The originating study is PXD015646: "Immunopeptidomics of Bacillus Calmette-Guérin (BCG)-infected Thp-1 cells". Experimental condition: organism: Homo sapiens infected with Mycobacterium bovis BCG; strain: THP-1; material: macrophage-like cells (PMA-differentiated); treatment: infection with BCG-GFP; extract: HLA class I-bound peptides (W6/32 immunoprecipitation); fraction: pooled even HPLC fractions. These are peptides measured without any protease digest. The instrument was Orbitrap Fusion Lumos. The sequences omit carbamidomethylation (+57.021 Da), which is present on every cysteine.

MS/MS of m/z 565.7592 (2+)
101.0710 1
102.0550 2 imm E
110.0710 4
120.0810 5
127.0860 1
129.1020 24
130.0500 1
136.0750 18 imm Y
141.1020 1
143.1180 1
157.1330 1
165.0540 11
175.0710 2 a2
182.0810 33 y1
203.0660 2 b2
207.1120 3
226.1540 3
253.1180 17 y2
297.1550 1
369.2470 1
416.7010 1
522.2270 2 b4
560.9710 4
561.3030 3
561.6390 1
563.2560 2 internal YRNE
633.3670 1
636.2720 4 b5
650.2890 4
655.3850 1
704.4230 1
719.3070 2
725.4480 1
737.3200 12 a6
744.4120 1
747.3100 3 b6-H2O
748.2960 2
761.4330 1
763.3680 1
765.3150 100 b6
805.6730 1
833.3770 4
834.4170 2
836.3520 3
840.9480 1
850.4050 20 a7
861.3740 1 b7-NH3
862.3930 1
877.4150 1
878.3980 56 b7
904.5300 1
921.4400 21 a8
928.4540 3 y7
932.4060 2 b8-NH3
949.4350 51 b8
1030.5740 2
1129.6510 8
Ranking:
#1 DSYRNEIAY	0.99
Chemical formula: C49H71N13O18; Monoisotopic mass: 1129.5040 Da; Matched intensity: 76%; Bonds covered: 6 of 8; Protein: Dual specificity protein kinase TTK (TTK, P33981); Position in protein: 566-574; Stretches of unproven order: D1-S2, Y3-R4